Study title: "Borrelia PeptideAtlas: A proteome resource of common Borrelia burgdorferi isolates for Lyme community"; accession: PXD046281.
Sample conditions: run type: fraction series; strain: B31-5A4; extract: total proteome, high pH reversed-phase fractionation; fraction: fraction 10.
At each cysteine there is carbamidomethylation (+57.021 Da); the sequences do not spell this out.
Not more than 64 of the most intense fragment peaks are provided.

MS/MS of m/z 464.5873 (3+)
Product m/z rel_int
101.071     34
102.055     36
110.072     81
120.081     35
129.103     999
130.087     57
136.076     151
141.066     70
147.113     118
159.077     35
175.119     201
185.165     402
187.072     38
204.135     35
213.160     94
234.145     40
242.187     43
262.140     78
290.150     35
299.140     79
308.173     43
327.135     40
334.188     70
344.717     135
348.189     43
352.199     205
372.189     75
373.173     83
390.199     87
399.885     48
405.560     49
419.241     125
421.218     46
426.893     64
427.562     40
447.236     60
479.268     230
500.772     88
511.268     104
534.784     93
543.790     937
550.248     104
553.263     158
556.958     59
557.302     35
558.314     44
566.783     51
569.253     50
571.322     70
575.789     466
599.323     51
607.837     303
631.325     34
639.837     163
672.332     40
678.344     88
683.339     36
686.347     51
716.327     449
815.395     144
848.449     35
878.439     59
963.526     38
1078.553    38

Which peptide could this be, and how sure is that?
LKEGM[Oxidation]ELRPFR
Estimated confidence: secure, 99%

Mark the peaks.
immonium E (102.055), immonium F (120.081), y1 (175.119), b2 (242.187), y5++ (344.717), y3 (419.241), y10+++ (426.893), y8-CH4SO++ (479.268), y8++ (511.268), y9-CH4SO++ (543.790), y4-NH3 (558.314), y9-H2O++ (566.783), y9++ (575.789), y10-CH4SO++ (607.837), y10-NH3++ (631.325), y10++ (639.837)